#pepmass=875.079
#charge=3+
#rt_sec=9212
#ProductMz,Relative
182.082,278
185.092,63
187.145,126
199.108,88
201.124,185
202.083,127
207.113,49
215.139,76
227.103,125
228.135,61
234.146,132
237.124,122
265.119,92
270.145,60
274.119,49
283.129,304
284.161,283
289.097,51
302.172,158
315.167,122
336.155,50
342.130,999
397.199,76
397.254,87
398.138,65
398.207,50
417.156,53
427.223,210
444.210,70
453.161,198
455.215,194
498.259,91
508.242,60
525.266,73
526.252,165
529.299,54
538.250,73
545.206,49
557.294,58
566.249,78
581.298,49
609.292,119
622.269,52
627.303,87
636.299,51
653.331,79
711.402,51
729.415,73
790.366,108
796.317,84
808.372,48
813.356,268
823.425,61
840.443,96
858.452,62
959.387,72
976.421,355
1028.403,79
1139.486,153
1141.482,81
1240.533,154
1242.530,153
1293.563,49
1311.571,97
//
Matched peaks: y2 at 234.146; y3++ at 199.108; y4 at 525.266; y5 at 653.331; y6 at 813.356; y7 at 976.421; y8 at 1139.486; y9 at 1240.533; y10 at 1311.571; y20+++ at 808.372; b2 at 201.124; b3 at 302.172; b7 at 729.415; b8 at 858.452; y4-NH3 at 508.242; y5-NH3 at 636.299; y7-NH3 at 959.387; y10-H2O at 1293.563; b3-H2O at 284.161; b7-H2O at 711.402; b8-H2O at 840.443; ISN internal at 315.167; ATY internal at 336.155; PED internal at 342.130; C[Carbamidomethyl]QQ internal at 417.156; SNLE internal at 444.210; PEDI internal at 455.215; PEDIA internal at 526.252; PEDIAT internal at 627.303
Proposed peptide: SLTISNLEPEDIATYYC[Carbamidomethyl]QQYSK
Est. probability: 99%
Elemental formula: C115H175N27O41S | Theoretical neutral mass: 2622.2159 Da | Specificity: one end was not made by the enzyme | Stretches of unproven order: S1-L2, I4-L7, P9-I12, S21-K22

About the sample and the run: For digestion, trypsin was used. Recorded with HCD fragmentation (instrument: Q Exactive HF).